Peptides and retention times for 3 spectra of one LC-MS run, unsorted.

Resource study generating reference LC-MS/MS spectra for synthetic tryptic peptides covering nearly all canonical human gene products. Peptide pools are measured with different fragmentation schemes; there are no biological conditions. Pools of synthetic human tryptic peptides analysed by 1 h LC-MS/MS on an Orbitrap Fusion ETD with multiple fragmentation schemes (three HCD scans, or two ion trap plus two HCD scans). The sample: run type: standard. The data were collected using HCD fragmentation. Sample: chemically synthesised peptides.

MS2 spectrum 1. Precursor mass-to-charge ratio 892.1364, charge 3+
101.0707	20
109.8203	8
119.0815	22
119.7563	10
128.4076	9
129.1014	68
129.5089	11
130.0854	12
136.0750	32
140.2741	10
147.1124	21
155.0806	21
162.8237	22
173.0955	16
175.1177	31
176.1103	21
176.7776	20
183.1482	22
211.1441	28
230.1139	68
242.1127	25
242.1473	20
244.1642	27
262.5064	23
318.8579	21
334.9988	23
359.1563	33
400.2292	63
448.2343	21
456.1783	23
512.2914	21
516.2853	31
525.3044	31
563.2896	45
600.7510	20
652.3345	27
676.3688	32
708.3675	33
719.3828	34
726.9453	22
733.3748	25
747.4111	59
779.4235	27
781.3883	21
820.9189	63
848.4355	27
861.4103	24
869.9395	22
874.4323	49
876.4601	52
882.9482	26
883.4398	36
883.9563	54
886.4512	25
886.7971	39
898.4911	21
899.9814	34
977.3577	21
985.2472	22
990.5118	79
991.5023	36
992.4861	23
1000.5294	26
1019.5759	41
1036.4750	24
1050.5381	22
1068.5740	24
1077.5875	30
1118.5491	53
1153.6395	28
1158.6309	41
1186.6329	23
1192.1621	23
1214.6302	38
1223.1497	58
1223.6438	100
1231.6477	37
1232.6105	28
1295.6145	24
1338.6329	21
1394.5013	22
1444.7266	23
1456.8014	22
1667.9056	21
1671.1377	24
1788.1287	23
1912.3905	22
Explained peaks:
175.1177,y(1)+
400.2292,y(3)+
563.2896,y(4)+
676.3688,y(5)+
747.4111,y(6)+
876.4601,y(7)+
990.5118,y(8)+
1118.5491,y(9)+
1231.6477,y(10)+
1019.5759,y(17)++
1158.6309,y(19)++
1223.1497,y(20)++
230.1139,b(2)+
359.1563,b(3)+
899.9814,b(15)++
1186.6329,b(20)++
1214.6302,y(10)-NH3+
1068.5740,y(18)-NH3++
1667.9056,b(14)-NH3+
991.5023,b(17)-NH3++
886.4512,precursor-NH3+++
101.0707,imm(Q)
136.0750,imm(Y)
1223.6438,y(20)++ isotope
Proposed peptides:
1. TQEYDNKRPVLVLQNEALYPQR (prob. 0.99)
RT: 36.1 min

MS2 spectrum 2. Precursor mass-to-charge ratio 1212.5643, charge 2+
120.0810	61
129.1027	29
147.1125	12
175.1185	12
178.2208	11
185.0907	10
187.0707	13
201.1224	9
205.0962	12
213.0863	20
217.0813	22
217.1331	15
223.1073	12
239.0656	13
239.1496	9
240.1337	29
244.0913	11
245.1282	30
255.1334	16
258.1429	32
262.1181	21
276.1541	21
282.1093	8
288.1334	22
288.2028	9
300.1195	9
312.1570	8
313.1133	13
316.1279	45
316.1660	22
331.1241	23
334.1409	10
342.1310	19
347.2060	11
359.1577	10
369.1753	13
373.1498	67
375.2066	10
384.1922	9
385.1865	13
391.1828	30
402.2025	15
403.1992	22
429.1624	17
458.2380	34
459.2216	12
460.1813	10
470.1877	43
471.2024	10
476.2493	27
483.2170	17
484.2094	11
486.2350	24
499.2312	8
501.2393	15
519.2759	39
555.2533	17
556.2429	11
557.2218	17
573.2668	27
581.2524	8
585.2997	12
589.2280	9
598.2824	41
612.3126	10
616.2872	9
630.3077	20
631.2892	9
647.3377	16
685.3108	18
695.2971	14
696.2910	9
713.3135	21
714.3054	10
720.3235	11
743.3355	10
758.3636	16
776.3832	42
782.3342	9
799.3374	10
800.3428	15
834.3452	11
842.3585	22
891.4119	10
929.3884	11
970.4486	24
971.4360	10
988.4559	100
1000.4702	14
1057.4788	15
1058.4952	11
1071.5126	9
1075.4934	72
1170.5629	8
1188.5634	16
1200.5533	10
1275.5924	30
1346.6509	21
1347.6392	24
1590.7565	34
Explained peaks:
147.1125,y(1)+
276.1541,y(2)+
391.1828,y(3)+
519.2759,y(4)+
647.3377,y(5)+
776.3832,y(6)+
891.4119,y(7)+
988.4559,y(8)+
1075.4934,y(9)+
1188.5634,y(10)+
1275.5924,y(11)+
1346.6509,y(12)+
1590.7565,y(14)+
187.0707,b(2)+
334.1409,b(3)+
720.3235,b(7)+
129.1027,y(1)-H2O+
258.1429,y(2)-H2O+
630.3077,y(5)-NH3+
758.3636,y(6)-H2O+
970.4486,y(8)-H2O+
971.4360,y(8)-NH3+
1057.4788,y(9)-H2O+
1170.5629,y(10)-H2O+
316.1279,b(3)-H2O+
373.1498,b(4)-H2O+
486.2350,b(5)-H2O+
573.2668,b(6)-H2O+
185.0907,int SP
201.1224,int LS
205.0962,int GF
213.0863,int PD
217.0813,int SE
217.1331,int PF-CO
244.0913,int EN
245.1282,int PF
262.1181,int GFG
282.1093,int SPD-H2O
300.1195,int SPD
313.1133,int SEN-H2O
316.1660,int PFA
331.1241,int SEN
342.1310,int PDE
403.1992,int PFAS
429.1624,int SPDE
470.1877,int PDEQ
598.2824,int PDEQK
713.3135,int PDEQKD
120.0810,imm(F)
Proposed peptides:
1. EGFGLSENPFASLSPDEQKDEK (prob. 0.99)
RT: 45.9 min

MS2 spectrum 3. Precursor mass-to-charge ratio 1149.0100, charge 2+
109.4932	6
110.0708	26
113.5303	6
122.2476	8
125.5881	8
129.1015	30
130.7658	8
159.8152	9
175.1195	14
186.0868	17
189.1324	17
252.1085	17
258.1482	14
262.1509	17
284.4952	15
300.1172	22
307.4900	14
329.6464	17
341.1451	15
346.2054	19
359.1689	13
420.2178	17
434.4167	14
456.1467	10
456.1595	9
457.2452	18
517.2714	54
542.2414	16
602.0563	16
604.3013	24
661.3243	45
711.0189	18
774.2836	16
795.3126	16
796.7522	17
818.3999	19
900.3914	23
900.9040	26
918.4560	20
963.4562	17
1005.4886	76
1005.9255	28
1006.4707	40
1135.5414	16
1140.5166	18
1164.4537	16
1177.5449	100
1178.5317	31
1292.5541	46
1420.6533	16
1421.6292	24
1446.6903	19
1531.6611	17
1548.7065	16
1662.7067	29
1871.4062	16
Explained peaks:
175.1195,y(1)+
262.1509,y(2)+
420.2178,y(4)+
517.2714,y(5)+
604.3013,y(6)+
661.3243,y(7)+
918.4560,y(10)+
1005.4886,y(11)+
1177.5449,y(13)+
1292.5541,y(14)+
1420.6533,y(15)+
1548.7065,y(16)+
1662.7067,y(17)+
900.3914,y(18)++
186.0868,b(2)+
1531.6611,y(16)-NH3+
1140.5166,precursor-NH3++
252.1085,int NH
110.0708,imm(H)
Proposed peptides:
1. GQTPNHNQQDGDSGSLGSPSASR (prob. 0.99)
RT: 15.5 min